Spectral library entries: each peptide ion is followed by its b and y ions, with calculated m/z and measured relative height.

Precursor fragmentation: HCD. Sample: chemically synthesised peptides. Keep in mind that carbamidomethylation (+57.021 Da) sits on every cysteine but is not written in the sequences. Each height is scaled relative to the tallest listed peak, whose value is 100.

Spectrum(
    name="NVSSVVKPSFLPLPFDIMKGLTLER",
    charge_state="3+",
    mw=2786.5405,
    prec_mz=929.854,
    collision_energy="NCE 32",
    mz=[1629.90,1419.77,1368.79,1175.65,1158.65,1060.62,1045.57,1037.57,947.53,945.53,872.00,816.49,815.46,811.47,710.39,688.40,631.38,588.33,586.32,518.29,487.25,417.25,301.15,214.12,175.12],
    intensity=[30,62,17,22,40,17,43,23,26,14,12,45,26,11,100,60,12,20,29,11,21,19,11,57,43],
    annotation=["y14","y12","b13","y10","b11","y9","b10","y18^2","y8","y16^2","y15^2","y7","y14^2","b8","y12^2","y6","y5","y10^2","b6","y4","b5","y3","b3","b2","y1"]
)

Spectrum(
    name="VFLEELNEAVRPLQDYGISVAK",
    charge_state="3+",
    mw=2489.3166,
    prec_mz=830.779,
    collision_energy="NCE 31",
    mz=[1196.13,1190.64,1122.60,1093.59,1066.06,1001.53,974.48,937.01,880.47,823.45,758.93,737.42,731.40,723.41,673.88,618.31,574.36,489.27,404.25,360.23,317.22,247.14,218.15,159.11,147.11],
    intensity=[9,8,73,4,69,49,8,42,56,19,18,17,5,9,19,8,4,10,15,18,6,100,17,10,12],
    annotation=["y21^2","y11","y20^2","y10","y19^2","y18^2","b8","y17^2","y16^2","y15^2","y14^2","y7","b6","y13^2","y12^2","b5","y6","b4","y4","b3","y3","b2","y2","y3^2","y1"]
)

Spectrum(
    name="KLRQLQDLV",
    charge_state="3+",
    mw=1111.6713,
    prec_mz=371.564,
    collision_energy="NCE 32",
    mz=[882.52,767.49,639.43,526.35,441.76,398.29,384.25,320.22,263.68,242.19,118.09],
    intensity=[48,12,19,11,100,5,19,29,5,18,84],
    annotation=["b7","b6","b5","b4","b7^2","b3","b6^2","b5^2","b4^2","b2","y1"]
)

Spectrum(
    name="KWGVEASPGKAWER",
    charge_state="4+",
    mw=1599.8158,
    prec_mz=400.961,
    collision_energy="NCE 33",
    mz=[843.45,758.38,746.39,689.37,671.35,600.31,565.78,561.28,556.30,501.26,490.24,471.27,465.74,456.73,433.23,428.22,422.23,379.70,373.70,372.20,345.19,315.18,310.83,304.16,300.66,281.82,245.62,236.14,175.12,158.09],
    intensity=[4,1,26,9,10,15,1,36,1,4,16,18,18,3,1,1,100,1,18,8,8,4,1,7,1,32,1,1,35,3],
    annotation=["y7","b7","y6","y5","b6","b5","y10^2","y4","b11^2","y9^2","y3","b4","y8^2","b9^2","b12^3","b8^2","y7^2","b7^2","y6^2","b3","y5^2","b2","y8^3","y2","b5^2","y7^3","y3^2","b4^2","y1","b2^2"]
)

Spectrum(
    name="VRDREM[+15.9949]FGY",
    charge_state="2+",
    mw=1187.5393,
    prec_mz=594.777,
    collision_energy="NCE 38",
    mz=[818.35,656.35,527.30,504.24,467.19,402.20,386.17,371.20,328.68,264.16,256.18,239.10,182.08],
    intensity=[5,5,7,9,2,7,9,47,52,28,20,90,100],
    annotation=["y6","b5","b4","b8^2","y7^2","b6^2","y3","b3","b5^2","b4^2","b2","y2","y1"]
)